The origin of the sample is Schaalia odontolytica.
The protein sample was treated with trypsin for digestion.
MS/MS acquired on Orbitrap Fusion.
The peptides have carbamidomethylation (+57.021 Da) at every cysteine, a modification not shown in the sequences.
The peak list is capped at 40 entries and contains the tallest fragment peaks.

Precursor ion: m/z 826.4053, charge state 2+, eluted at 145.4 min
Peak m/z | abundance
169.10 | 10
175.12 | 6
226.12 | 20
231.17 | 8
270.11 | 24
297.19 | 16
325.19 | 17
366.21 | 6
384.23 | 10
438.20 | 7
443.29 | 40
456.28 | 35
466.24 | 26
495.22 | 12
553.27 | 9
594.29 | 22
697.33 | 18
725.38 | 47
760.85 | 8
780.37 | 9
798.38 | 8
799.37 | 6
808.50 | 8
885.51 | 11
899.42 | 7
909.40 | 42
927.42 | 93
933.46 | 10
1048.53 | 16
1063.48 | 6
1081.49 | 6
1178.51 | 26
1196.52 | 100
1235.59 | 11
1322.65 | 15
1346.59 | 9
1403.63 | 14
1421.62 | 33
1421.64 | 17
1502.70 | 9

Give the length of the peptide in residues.
The peptide is 18 residues long.

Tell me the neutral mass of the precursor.
A neutral mass of 1650.796 Da follows from (m/z − 1.00728) × 2.

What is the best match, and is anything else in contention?
GATHVSGSTEPGDPAGVL 90%

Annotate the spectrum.
y2	231.17
y5	456.28
y8	725.38
b5	466.24
b6	553.27
b8	697.33
b9	798.38
b10	927.42
b12	1081.49
b13	1196.52
b16	1421.62
b17++	760.85
b9-H2O	780.37
b10-H2O	909.40
b12-H2O	1063.48
b13-H2O	1178.51
b15-H2O	1346.59
b16-H2O	1403.63
b17-H2O	1502.70
a10	899.42
int(PA)	169.10
int(PAG)	226.12
int(PGD)	270.11
int(PAGV)	325.19
int(PGDPA)	438.20
int(PGDPAG)	495.22

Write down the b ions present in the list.
b5, b6, b8, b9, b10, b12, b13, b16 and b17.

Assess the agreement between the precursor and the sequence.
The error is +6.7 ppm relative to the theoretical m/z of 826.3997.

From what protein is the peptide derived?
Universal stress protein (APY09_01190, A0A0V8RY86), residues 82 to 99 (shared; other genes: 2).